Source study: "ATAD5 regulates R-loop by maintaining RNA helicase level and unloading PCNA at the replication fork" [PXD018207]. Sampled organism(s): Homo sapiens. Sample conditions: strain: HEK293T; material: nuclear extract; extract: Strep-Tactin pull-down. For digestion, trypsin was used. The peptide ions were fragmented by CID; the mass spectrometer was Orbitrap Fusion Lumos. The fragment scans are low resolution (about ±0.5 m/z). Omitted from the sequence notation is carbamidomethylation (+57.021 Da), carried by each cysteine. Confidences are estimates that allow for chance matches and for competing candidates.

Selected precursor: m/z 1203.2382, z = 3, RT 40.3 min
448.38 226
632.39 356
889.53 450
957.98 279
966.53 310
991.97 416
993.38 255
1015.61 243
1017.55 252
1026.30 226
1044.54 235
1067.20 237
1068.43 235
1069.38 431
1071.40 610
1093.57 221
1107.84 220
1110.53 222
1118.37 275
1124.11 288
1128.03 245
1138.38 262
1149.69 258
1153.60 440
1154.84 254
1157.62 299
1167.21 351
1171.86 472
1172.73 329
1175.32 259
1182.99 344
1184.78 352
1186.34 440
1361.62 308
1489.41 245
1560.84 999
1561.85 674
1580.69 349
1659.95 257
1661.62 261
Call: none found
Measured neutral mass: 3606.693 Da